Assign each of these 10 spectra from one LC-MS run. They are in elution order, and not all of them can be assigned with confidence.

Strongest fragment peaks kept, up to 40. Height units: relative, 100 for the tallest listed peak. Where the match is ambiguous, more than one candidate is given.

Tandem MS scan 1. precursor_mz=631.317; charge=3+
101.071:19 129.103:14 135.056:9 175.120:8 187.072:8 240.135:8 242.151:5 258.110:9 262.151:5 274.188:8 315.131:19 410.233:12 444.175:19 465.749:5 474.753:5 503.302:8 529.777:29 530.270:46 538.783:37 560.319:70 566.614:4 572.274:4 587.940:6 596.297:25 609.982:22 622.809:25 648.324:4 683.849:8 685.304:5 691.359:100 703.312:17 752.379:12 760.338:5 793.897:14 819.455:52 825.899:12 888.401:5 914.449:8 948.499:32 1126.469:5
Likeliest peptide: LQM[Oxidation]HANHREDIQEVR
Match confidence: 0.90
What each peak is: 101.07: imm(Q), 175.12: y1, 242.15: b2, 274.19: y2, 609.98: precursor-CH4SO 3+, 648.32: y10 2+, 683.85: y11 2+, 752.38: y12 2+, 793.90: y13-CH4SO 2+, 825.90: y13 2+

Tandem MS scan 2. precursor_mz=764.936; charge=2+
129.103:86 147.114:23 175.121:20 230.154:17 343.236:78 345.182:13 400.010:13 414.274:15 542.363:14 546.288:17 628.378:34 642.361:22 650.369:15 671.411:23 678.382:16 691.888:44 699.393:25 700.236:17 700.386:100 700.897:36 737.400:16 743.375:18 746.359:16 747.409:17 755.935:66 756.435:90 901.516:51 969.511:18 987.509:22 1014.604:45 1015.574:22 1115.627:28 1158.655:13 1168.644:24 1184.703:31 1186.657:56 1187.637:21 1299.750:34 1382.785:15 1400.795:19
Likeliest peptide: KTN[Deamidated]GLLTEEKAPVK
Match confidence: 0.99
What each peak is: 129.10: y1-H2O, 147.11: y1, 230.15: b2, 343.24: y3, 345.18: b3, 414.27: y4, 542.36: y5, 628.38: b6, 642.36: b12 2+, 650.37: y12 2+, 671.41: y6, 691.89: b13 2+, 700.90: y13 2+, 755.94: precursor-H2O 2+, 756.44: precursor-NH3 2+, 901.52: y8, 969.51: b9-H2O, 987.51: b9, 1014.60: y9, 1115.63: b10, 1158.66: a11, 1168.64: b11-H2O, 1184.70: y11, 1186.66: b11, 1299.75: y12, 1382.79: b13, 1400.80: y13

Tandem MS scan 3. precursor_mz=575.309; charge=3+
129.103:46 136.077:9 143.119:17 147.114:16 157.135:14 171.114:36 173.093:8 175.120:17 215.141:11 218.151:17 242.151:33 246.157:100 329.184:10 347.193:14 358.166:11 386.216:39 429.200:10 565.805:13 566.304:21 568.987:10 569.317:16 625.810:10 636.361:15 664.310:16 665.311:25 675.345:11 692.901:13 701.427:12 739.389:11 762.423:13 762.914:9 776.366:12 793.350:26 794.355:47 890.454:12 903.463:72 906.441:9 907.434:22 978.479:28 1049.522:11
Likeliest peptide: AEAEHQ[Deamidated]VEKVGKELR
Match confidence: 0.35
What each peak is: 173.09: a2, 175.12: y1, 701.43: y6, 762.42: y13 2+

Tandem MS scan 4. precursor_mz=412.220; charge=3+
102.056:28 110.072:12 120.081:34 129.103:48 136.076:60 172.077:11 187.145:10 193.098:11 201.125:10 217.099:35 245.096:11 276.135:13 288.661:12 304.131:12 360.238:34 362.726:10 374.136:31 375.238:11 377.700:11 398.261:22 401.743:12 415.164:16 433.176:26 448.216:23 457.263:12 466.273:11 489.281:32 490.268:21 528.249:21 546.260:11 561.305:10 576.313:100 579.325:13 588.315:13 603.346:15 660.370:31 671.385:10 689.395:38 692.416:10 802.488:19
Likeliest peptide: SSFE[Dehydrated]LLSEGRK
Match confidence: 0.60
Close rivals: S[Dehydrated]SFELLSEGRK - 0.15; SS[Dehydrated]FELLSEGRK - 0.15
These differ only in where the modification sits.
What each peak is (best match): 102.06: imm(E), 120.08: imm(F), 129.10: y1-H2O, 201.13: LS internal, 288.66: y5 2+, 304.13: b3-H2O, 360.24: y3, 401.74: y7 2+, 415.16: b4-H2O, 433.18: b4, 457.26: y8 2+, 489.28: y4, 528.25: b5-H2O, 546.26: b5, 576.31: y5, 671.39: y6-H2O, 689.40: y6, 802.49: y7

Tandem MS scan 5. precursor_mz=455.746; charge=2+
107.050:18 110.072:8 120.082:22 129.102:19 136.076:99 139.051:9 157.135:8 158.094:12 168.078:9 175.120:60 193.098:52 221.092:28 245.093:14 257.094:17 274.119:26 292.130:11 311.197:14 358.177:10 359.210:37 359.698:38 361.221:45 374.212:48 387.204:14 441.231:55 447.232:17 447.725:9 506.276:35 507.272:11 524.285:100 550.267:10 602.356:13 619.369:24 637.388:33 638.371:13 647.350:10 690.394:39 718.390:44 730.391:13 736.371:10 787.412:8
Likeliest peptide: none found

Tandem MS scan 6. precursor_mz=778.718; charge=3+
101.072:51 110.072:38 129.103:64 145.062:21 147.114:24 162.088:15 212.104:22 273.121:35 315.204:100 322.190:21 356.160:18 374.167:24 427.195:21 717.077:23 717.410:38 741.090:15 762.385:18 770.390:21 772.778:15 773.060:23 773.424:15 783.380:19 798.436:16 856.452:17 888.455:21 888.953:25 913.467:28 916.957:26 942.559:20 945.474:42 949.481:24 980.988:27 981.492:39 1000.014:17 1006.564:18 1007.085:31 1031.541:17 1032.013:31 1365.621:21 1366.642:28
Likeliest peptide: SGQTAGGPITVTFW[Dioxidation]HSM[Oxidation]GGVPAK
Match confidence: 0.85
What each peak is: 101.07: imm(Q), 110.07: imm(H), 129.10: y1-H2O, 145.06: b2, 147.11: y1, 212.10: GGP internal, 273.12: b3, 315.20: y3, 356.16: b4-H2O, 374.17: b4, 427.20: b5-H2O, 762.39: y8, 783.38: y14 2+, 856.45: y16-CH4SO 2+, 888.46: y16 2+, 888.95: y16 2+ M+1, 913.47: y18-CH4SO 2+, 916.96: y17 2+, 945.47: y18 2+, 980.99: y19 2+, 981.49: y19 2+ M+1, 1365.62: y12

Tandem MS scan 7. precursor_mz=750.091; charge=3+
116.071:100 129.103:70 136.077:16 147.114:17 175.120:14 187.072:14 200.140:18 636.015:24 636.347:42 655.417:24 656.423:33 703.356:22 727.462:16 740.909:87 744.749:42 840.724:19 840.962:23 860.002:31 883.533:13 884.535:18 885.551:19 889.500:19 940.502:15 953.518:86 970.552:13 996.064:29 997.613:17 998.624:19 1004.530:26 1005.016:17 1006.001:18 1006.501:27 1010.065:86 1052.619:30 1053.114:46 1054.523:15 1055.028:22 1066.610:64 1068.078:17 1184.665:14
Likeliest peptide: VVKGFPARDVRPVPEEELLP at M+1
Match confidence: 0.60
What each peak is: 116.07: y1, 953.52: b17 2+, 970.55: b9, 1004.53: y9-H2O, 1010.07: b18 2+, 1066.61: b19 2+

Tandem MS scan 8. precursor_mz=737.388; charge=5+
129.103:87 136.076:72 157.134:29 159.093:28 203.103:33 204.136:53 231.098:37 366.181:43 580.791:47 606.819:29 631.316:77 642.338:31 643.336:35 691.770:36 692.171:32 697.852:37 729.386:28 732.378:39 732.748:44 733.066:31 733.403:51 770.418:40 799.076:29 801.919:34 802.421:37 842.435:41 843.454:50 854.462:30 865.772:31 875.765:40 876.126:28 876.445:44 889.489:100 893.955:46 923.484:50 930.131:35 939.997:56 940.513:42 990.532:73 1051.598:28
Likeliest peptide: LDHLAYGKFDNVITAQKLEELAGQGEIVRPGDGK at M+1
Match confidence: 0.20
Close rivals: LDHLAYGKFDN[Deamidated]VITAQKLEELAGQGEIVRPGDGK - 0.20; LDHLAYGKFDNVITAQ[Deamidated]KLEELAGQGEIVRPGDGK - 0.15
What each peak is (best match): 129.10: y1-H2O, 136.08: imm(Y), 204.14: y2, 366.18: b3, 580.79: b10 2+, 606.82: y12 2+, 642.34: y13 2+, 770.42: y22 3+, 893.96: b16 2+, 940.00: y18-NH3 2+, 990.53: y28 3+

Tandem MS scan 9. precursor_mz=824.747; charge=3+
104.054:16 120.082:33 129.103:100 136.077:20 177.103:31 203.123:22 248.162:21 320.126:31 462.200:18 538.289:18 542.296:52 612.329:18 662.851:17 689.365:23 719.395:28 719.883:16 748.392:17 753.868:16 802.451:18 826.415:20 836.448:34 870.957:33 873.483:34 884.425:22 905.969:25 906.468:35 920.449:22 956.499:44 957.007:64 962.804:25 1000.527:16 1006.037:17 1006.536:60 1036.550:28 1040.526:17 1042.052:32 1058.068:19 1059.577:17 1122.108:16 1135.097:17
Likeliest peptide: GFDAAVTAIETAN[Deamidated]LYRSLNTDTK
Match confidence: 0.20
Close rivals: GFDAAVTAIETANLYRSLN[Deamidated]TDTK - 0.15
These differ only in where the modification sits.
What each peak is (best match): 120.08: imm(F), 129.10: y1-H2O, 136.08: imm(Y), 177.10: a2, 248.16: y2, 320.13: b3, 462.20: b5, 905.97: y16 2+, 906.47: y16 2+ M+1, 956.50: y17 2+, 957.01: y17 2+ M+1, 1006.04: y18 2+

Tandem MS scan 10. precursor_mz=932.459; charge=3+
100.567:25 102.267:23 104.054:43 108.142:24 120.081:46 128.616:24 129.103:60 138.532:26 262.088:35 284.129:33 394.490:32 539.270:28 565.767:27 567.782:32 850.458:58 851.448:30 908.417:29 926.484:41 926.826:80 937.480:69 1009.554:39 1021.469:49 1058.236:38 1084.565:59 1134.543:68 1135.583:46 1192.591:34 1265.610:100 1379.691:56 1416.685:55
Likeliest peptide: MTSRETSDLLMIGM[Oxidation]GAFSPLTGFMGK at M+1
Match confidence: 0.90
What each peak is: 104.05: imm(M), 120.08: imm(F), 129.10: y1-H2O, 262.09: GM[Oxidation]G internal, 539.27: y5, 567.78: b10 2+, 850.46: y8, 937.48: y9, 1021.47: b9, 1084.57: y10, 1134.54: b10, 1265.61: b11, 1416.69: y14

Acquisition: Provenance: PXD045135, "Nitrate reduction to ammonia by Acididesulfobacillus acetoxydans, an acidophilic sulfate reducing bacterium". Sampled organism(s): Acididesulfobacillus acetoxydans. For digestion, trypsin was used. The peptide ions were fragmented by HCD; the mass spectrometer was Orbitrap Exploris 480.